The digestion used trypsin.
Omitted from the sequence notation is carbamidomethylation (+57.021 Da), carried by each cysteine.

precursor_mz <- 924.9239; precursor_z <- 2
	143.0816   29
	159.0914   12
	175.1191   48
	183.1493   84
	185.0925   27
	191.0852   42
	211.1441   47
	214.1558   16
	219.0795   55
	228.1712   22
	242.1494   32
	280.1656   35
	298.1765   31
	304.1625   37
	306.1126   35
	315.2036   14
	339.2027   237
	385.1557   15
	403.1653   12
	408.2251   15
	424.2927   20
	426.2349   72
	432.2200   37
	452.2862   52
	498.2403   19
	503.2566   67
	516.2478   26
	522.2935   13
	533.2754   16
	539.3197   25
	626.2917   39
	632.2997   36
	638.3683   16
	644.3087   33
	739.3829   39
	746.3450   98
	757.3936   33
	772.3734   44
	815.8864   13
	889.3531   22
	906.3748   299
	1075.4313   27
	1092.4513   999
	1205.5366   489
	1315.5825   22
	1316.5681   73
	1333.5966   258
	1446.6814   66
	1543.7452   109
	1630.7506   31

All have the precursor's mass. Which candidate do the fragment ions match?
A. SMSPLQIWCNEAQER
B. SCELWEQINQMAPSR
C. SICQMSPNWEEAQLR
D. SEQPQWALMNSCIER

A, sequence SMSPLQIWCNEAQER.

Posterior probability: 99%
Fragment ions:
- y8, 1092.4513
- y9, 1205.5366
- y7, 906.3748
- y10, 1333.5966
- internal PLQ, 339.2027
- y12, 1543.7452
- y6, 746.3450
- internal PL-CO, 183.1493
- y10-NH3, 1316.5681
- internal SPLQ, 426.2349
- y4, 503.2566
- y11, 1446.6814
- b2, 219.0795
- internal PLQI, 452.2862
- y1, 175.1191
- internal PL, 211.1441
- y12++, 772.3734
- a2, 191.0852
- b6-H2O, 626.2917
- b7-H2O, 739.3829
- y2, 304.1625
- y3, 432.2200
- y5, 632.2997
- internal SPL-H2O, 280.1656
- b3, 306.1126
- b7, 757.3936
- b6, 644.3087
- internal LQ, 242.1494
- internal SPL, 298.1765
- y13, 1630.7506
- internal SP, 185.0925
- y8-NH3, 1075.4313
- b5, 516.2478
- y10-H2O, 1315.5825
- y7-NH3, 889.3531
- b5-H2O, 498.2403
- internal LQ-CO, 214.1558
- internal PLQIW, 638.3683
- b4-H2O, 385.1557
- y13++, 815.8864
- immonium W, 159.0914
- b4, 403.1653